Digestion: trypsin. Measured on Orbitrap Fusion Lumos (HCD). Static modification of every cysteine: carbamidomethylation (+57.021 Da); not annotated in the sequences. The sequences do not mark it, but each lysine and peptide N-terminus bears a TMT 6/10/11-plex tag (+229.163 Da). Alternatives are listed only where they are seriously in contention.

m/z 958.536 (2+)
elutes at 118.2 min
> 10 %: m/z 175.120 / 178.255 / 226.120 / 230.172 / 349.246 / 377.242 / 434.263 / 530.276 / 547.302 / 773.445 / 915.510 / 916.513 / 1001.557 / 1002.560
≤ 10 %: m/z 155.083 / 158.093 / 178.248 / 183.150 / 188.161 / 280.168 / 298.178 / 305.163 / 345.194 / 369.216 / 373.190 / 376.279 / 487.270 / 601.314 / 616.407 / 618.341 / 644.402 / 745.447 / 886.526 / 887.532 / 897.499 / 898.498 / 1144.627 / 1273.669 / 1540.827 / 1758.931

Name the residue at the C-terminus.
Arginine, i.e. R.

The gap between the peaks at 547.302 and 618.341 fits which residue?
The gap amounts to 71.039; the matching residue is alanine (A) at residue mass 71.037.

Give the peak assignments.
175.12 y1, 547.30 y5, 618.34 y6, 915.51 y9, 377.24 b1, 434.26 b2, 644.40 b4, 773.45 b5, 886.53 b6, 1001.56 b7, 158.09 y1-NH3, 305.16 y2-NH3, 530.28 y5-NH3, 601.31 y6-NH3, 897.50 y9-H2O, 349.25 a1, 616.41 a4, 745.45 a5, 155.08 int GP, 226.12 int APG, 280.17 int PSL-H2O, 298.18 int PSL, 369.22 int PSLA, 373.19 int PGAF, 230.17 whole tag, 898.50 y9-H2O isotope, 916.51 y9 isotope, 1002.56 b7 isotope

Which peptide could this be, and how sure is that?
#1 FGPLELDPSLAPGAFR (99%)

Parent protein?
Pseudouridine synthase (Dhaf_3411, B8FPJ7), residues 223 to 238.

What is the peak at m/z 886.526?
The peak at m/z 886.526 belongs to b6, i.e. the first 6 residues (FGPLEL), charge 1+.

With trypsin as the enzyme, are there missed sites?
No missed sites.